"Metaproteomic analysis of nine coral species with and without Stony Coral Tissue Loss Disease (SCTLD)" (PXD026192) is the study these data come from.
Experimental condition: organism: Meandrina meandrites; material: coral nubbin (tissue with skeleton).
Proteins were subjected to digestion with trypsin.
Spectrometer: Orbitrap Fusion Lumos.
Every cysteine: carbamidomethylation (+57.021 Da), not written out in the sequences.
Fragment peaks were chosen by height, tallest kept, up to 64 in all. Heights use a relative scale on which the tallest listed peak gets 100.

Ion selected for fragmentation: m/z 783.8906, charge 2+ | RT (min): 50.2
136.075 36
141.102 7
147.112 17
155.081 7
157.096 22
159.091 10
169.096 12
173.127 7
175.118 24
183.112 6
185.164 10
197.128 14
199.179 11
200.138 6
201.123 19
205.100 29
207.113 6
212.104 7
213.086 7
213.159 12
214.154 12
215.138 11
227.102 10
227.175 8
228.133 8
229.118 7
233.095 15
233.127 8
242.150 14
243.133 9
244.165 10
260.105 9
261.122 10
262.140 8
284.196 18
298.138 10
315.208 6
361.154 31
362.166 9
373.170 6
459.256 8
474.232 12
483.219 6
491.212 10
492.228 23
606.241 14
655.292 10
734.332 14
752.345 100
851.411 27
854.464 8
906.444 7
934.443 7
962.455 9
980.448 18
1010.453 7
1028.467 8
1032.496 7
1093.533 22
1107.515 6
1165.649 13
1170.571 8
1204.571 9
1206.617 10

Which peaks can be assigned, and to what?
147.112 [y1 +K], 262.140 [y2 +D], 492.228 [y4 +TE], 655.292 [y5 +Y], 752.345 [y6 +P], 851.411 [y7 +V], 980.448 [y8 +E], 1093.533 [y9 +L], 1206.617 [y10 +L], 233.095 [b2 +TM], 361.154 [b3 +Q], 474.232 [b4 +L], 373.170 [y3-18], 734.332 [y6-18], 962.455 [y8-18], 205.100 [a2], 197.128 [internal VP], 199.179 [internal LL-28], 201.123 [internal EV-28], 214.154 [internal QL-28], 215.138 [internal LE-28], 227.175 [internal LL], 229.118 [internal EV], 233.127 [internal PY-28], 242.150 [internal QL], 243.133 [internal LE], 260.105 [internal MQ], 261.122 [internal PY], 491.212 [internal PYTE], 606.241 [internal PYTED], 136.075 [Imm-Y]

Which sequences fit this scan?
  TMQLLEVPYTEDK	near certain, 99%

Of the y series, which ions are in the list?
y1, y2, y4, y5, y6, y7, y8, y9 and y10.

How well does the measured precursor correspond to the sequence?
Expected m/z 783.8896; deviation +1.2 ppm.

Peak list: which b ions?
b2, b3 and b4.